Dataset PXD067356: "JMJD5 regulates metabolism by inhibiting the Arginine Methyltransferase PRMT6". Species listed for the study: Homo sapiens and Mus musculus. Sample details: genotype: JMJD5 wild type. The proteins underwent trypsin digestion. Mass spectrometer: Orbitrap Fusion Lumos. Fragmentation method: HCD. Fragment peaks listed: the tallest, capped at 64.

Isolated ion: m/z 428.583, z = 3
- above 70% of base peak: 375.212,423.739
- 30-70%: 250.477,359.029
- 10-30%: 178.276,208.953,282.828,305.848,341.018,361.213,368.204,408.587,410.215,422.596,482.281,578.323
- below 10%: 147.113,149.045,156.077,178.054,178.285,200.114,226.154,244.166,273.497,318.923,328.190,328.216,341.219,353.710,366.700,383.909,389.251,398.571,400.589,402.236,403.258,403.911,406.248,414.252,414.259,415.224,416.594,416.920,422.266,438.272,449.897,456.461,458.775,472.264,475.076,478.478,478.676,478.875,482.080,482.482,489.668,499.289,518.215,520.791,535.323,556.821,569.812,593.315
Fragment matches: 147.113: y1; 244.166: y2; 341.219: y3; 438.272: y4; 535.323: y5; 458.775: y8++; 200.114: b1; 368.204: b3; 593.315: b5; 375.212: b6++; 423.739: b7++; 472.264: b8++; 520.791: b9++; 226.154: y2-H2O; 366.700: b6-NH3++; 415.224: b7-NH3++
Assignment: (carb)-RPAPQRPPPPK, probability 75%
Measured neutral mass: 1282.727 Da